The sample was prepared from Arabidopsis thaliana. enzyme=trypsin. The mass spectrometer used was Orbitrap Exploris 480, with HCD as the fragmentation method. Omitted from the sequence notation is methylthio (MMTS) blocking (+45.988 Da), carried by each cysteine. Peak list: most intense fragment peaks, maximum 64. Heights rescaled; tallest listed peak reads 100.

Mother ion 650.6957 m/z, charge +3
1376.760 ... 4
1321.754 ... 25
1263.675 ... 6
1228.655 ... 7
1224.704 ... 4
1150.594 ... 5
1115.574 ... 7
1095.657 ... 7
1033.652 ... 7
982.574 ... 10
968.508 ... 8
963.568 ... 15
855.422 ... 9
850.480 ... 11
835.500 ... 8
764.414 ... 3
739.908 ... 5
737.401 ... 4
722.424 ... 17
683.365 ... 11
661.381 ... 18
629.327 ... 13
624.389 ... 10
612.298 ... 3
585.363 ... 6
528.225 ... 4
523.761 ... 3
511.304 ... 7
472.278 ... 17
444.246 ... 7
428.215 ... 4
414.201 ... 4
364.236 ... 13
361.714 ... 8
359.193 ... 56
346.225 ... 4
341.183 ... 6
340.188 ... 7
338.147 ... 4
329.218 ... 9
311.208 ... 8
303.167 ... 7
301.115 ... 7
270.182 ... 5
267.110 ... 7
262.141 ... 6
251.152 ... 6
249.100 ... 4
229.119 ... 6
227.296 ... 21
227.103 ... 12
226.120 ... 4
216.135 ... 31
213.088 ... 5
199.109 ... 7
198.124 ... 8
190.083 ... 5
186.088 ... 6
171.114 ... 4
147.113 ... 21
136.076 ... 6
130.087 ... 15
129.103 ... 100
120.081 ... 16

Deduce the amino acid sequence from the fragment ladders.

The neutral mass is 1949.065 Da for the 3+ precursor at m/z 650.6957.

y ladder as read from the C-terminus, with water plus a proton (19.018) as the base:
y1 147.113: +128.095 = K
y2 262.141: +115.028 = D
y3 359.193: +97.052 = P
y4 472.278: +113.085 = L/I
y5 585.363: +113.085 = L/I
y6 722.424: +137.061 = H
y7 835.500: +113.076 = L/I
y8 982.574: +147.074 = F
y9 1095.657: +113.083 = L/I
y10 1224.704: +129.047 = E
y11 1321.754: +97.050 = P
Remainder from the last y ion to MH+: 628.32 = a gap, not read here

Take a proton (1.007) as the start and read the b series from the N-terminus:
b2 216.135: +215.128 = a gap that could be K + S
b3 329.218: +113.083 = L/I
b4 444.246: +115.028 = D
b6 629.327: +185.081 = a gap that could be A + N, or G + Q
b8 855.422: +226.095 = a gap that could be E + P
b9 968.508: +113.086 = L/I
b10 1115.574: +147.066 = F
b11 1228.655: +113.081 = L/I

The steps fix (215.128 Da)LD(185.081 Da)PELFLHLLPDK, where a mass stands for residues that they leave open. L stands for leucine or isoleucine, which have the same mass.

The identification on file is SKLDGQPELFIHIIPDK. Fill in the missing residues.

Gap 215.128 -> SK (215.127)
Gap 185.081 -> GQ (185.080)
The peptide's calculated mass is 1949.062 Da.

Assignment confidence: confident
Assigned peaks:
- 120.081: imm(F)
- 129.103: y(1)-H2O
- 130.087: y(1)-NH3
- 147.113: y(1)
- 186.088: internal GQ
- 198.124: b(2)-H2O
- 199.109: b(2)-NH3
- 213.088: internal PD
- 216.135: b(2)
- 226.120: internal QP
- 227.103: internal PE
- 229.119: internal LD
- 251.152: internal IH
- 262.141: y(2)
- 301.115: internal DGQ
- 311.208: b(3)-H2O
- 329.218: b(3)
- 340.188: internal PEL
- 341.183: y(3)-H2O
- 359.193: y(3)
- 361.714: y(6)²⁺
- 364.236: internal IHI
- 414.201: internal LDGQ
- 428.215: b(8)²⁺
- 444.246: b(4)
- 472.278: y(4)
- 511.304: internal LFIH
- 585.363: y(5)
- 612.298: b(6)-NH3
- 629.327: b(6)
- 661.381: y(11)²⁺
- 683.365: b(12)²⁺
- 722.424: y(6)
- 737.401: internal PELFIH
- 739.908: b(13)²⁺
- 835.500: y(7)
- 855.422: b(8)
- 968.508: b(9)
- 982.574: y(8)
- 1095.657: y(9)
- 1115.574: b(10)
- 1224.704: y(10)
- 1228.655: b(11)
- 1321.754: y(11)